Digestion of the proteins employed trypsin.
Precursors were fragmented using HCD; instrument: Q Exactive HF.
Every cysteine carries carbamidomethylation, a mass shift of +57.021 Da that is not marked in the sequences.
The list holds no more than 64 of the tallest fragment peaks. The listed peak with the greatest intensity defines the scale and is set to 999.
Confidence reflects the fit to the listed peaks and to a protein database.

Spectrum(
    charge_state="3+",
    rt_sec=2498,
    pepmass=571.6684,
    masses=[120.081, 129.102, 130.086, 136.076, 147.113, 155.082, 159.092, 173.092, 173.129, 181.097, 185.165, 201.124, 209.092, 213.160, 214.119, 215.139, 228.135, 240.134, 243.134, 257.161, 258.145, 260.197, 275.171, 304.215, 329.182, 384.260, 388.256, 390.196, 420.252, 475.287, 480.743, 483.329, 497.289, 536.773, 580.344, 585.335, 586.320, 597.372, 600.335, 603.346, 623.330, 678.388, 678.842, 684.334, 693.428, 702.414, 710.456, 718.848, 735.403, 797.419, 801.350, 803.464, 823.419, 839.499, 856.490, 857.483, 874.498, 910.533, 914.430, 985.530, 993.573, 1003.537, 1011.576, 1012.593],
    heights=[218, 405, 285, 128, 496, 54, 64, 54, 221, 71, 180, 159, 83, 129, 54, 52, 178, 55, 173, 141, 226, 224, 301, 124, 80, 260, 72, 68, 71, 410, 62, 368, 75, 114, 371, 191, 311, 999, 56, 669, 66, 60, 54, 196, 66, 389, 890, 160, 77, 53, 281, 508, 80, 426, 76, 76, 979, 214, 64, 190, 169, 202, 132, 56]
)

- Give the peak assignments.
  y1	147.11
y2	275.17
y3	388.26
y4	475.29
y5	603.35
y6	702.41
y7	803.46
y8	874.50
y9	1003.54
b4	384.26
b5	483.33
b6	597.37
b7	710.46
b8	839.50
b8++	420.25
b9	910.53
b10	1011.58
y1-H2O	129.10
y1-NH3	130.09
y2-H2O	257.16
y2-NH3	258.15
y5-H2O	585.34
y5-NH3	586.32
y8-H2O	856.49
y9-H2O	985.53
b6-NH3	580.34
b7-NH3	693.43
b10-H2O	993.57
b10-H2O++	497.29
internal-AT-H2O	155.08
internal-AT	173.09
internal-TV-CO	173.13
internal-TV	201.12
internal-VN	214.12
internal-IE-CO	215.14
internal-NI	228.14
internal-IE	243.13
internal-TVQ	329.18

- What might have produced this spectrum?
  - KGVVVNIEATVQSIQK | secure
Likely co-fragmented peptide: RTGAQDGDIIFFGADK (3+, m/z 570.95): y4 390.20, y6 684.33, y7 797.42, b8 801.35, b9 914.43